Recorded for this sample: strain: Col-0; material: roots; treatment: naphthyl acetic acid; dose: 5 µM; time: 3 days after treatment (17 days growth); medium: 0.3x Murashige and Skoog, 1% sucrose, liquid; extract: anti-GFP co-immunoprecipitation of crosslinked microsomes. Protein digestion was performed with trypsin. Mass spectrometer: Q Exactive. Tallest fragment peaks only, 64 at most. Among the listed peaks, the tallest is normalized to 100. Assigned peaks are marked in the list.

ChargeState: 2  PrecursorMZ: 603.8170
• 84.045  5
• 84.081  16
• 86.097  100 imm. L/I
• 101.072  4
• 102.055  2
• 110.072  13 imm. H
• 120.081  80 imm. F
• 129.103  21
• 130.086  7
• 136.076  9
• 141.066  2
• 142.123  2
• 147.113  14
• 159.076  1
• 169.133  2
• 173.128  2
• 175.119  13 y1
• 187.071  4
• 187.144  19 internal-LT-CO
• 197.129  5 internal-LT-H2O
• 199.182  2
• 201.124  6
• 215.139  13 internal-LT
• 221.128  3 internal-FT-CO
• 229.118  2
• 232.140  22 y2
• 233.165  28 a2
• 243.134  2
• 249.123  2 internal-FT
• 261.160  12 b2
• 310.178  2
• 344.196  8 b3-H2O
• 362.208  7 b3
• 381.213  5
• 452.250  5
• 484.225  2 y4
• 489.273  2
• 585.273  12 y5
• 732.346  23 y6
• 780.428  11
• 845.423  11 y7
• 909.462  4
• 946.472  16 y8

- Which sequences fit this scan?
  {"FLTLFTHDGR": "99%"}
Apparently also in the isolation window: ADLESQLAAYK/2 at m/z 604.81, with y1 147.113, b2 187.071, y2 310.178, y3 381.213, y4 452.250, y7 780.428, y8 909.462